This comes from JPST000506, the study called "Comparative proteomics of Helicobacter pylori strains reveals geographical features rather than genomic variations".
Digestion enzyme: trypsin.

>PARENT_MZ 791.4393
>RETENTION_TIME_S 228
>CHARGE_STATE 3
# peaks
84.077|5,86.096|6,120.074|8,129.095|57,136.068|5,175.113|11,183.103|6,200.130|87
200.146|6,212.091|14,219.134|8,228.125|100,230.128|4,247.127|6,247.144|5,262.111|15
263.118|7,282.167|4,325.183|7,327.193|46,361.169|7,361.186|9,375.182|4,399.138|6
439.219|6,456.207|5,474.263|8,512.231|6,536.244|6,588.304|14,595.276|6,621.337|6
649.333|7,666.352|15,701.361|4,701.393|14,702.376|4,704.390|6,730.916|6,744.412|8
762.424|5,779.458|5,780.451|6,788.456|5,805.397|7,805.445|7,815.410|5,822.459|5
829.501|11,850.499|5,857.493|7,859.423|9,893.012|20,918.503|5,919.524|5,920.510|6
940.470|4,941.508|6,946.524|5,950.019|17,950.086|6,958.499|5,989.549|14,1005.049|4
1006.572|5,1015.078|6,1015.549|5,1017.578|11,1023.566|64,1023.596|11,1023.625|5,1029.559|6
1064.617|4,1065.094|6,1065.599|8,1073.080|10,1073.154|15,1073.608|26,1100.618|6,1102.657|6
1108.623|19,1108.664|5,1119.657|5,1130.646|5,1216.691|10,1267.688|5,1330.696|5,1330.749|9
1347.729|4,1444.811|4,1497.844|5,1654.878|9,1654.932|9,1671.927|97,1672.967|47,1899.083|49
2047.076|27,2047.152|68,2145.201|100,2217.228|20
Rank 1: (+57.02)-VAVFNLPNLNNLAITNYIRR
ID confidence: 45%
Other possibilities: (+57.02)-VAVFNLPNLNNLAITNYLRR - 45%
Marked peaks for the first candidate:
y18: 2145.201
y14: 1671.927
y17 2+: 1023.566
y16: 1899.083
y15 2+: 893.012
y19 2+: 1108.623
y16 2+: 950.019
int. PNLNNL: 666.352
b6: 701.393
b5: 588.304
y8-NH3: 989.549
y10-NH3: 1216.691
y18 2+: 1073.080
int. VFN: 361.186
y11-NH3: 1330.749
y14-NH3: 1654.878
b4: 474.263
y6-NH3: 805.445
int. NLP: 325.183
y16-NH3 2+: 941.508
y5-NH3: 704.390
immonium L/I: 86.096
y12 2+: 730.916
y9-NH3: 1102.657
b7-H2O: 780.451
y7-NH3: 918.503
y6: 822.459
y9: 1119.657
y8: 1006.572
y11: 1347.729